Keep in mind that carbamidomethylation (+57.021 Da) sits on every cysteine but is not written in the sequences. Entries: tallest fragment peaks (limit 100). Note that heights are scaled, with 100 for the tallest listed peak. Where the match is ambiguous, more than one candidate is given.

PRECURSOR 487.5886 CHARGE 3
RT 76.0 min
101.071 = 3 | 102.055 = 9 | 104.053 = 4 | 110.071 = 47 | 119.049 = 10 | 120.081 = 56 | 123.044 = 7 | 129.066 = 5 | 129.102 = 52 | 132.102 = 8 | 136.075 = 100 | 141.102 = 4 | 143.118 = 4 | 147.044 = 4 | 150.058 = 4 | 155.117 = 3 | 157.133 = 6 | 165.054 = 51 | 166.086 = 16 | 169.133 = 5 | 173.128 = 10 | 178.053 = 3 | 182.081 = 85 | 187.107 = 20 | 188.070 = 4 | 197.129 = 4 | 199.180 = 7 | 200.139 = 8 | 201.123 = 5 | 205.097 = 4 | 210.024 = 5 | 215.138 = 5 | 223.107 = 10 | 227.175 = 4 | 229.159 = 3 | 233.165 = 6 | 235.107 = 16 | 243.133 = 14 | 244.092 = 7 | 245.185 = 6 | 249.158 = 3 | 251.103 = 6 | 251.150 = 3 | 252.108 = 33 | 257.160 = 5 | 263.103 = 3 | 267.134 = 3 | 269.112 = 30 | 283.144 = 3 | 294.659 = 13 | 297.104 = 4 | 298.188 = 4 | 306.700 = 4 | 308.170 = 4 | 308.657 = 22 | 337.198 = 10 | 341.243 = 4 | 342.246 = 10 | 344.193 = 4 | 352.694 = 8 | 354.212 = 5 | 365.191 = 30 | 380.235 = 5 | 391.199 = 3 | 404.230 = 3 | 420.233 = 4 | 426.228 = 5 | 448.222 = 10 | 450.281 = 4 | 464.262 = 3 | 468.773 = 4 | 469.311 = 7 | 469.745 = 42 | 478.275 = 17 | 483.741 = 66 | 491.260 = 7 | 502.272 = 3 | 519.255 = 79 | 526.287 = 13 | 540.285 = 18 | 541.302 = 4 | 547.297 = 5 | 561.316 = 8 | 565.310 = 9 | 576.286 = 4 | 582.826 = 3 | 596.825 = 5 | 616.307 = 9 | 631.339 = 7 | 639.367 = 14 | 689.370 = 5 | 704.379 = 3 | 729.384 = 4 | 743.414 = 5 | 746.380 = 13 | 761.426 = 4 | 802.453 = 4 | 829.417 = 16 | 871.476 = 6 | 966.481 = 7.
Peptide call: DFKGAPVGGHILSY (prob. 99%)
Calculated monoisotopic mass: 1459.7460 Da; Mass error: -1.4 ppm; Cleavages seen: 11 of 13; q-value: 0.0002; Precursor neutral mass: 1459.744 Da; Order not fixed by the main ion series: D1-F2
Peak identities: Imm-Y (136.075), y1 (182.081), b5 (519.255), b10^2 (483.741), Imm-F (120.081), Imm-H (110.071), int GGH (252.108), int GGHI (365.191), y2 (269.112), b6^2 (308.657), b11^2 (540.285), a2 (235.107), b9 (829.417), y7 (746.380), b4 (448.222), int LS-CO (173.128), b6 (616.307), int PVGGHI (561.316), b10 (966.481), a5 (491.260), int IL-CO (199.180), b13-H2O^2 (631.339), y2-H2O (251.103), int KGA (257.160), int PV-CO (169.133), int KGAP (354.212), int GA (129.066), int LS (201.123), b12^2 (596.825), int IL (227.175), int GHI (308.170), int PV (197.129), b2 (263.103), int FKGA (404.230), int GA-CO (101.071), int HI (251.150), b3 (391.199)

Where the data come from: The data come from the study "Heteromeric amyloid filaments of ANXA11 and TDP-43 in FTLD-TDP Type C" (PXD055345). The sample material stems from Homo sapiens. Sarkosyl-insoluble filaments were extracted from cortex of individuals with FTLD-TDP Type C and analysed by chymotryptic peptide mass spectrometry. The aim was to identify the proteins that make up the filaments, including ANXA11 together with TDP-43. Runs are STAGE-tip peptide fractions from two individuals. Sample details: material: prefrontal cortex, sarkosyl-insoluble filament extract; clinical group: FTLD-TDP type C; extract: sarkosyl-insoluble, chymotrypsin digest; fraction: 1. Protease for the digest: chymotrypsin. MS instrument: Q Exactive Plus | fragmentation: HCD.